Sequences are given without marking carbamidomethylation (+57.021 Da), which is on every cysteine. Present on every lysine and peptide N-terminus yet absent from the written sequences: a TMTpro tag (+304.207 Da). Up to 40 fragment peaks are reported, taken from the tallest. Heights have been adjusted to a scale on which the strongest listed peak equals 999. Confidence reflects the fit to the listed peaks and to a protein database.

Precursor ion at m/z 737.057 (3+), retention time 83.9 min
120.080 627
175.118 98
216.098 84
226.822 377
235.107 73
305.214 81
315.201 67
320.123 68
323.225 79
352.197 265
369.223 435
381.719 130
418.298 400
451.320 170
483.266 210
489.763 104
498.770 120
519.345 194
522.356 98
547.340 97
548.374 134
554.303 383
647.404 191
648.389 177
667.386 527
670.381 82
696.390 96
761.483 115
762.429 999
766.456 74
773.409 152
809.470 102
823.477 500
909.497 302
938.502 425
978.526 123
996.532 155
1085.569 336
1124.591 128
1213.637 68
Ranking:
1. LTQDFSQFDGVLANPPR (99%)
Theoretical neutral mass: 2208.1500 Da
Share of listed intensity explained: 76%
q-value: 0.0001
Observed mass: 2208.149 Da
Annotation:
- 120.080: Imm-F
- 175.118: y1
- 216.098: internal-SQ
- 235.107: internal-FS
- 305.214: cleaved tag
- 320.123: internal-FDG
- 352.197: y3-NH3
- 369.223: y3
- 418.298: b1
- 483.266: y4
- 519.345: b2
- 554.303: y5
- 647.404: b3
- 667.386: y6
- 762.429: b4
- 766.456: y7
- 823.477: y8
- 909.497: b5
- 938.502: y9
- 978.526: b6-H2O
- 996.532: b6
- 1085.569: y10
- 1124.591: b7
- 1213.637: y11

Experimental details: The sample is from Bdellovibrio bacteriovorus HD100. The sample: strain: HD100 and K-12 MG1655; material: cell pellet; genotype: wild type; medium: Ca/HEPES buffer. Cleaved with trypsin. Mass spectrometer: Orbitrap Fusion Lumos.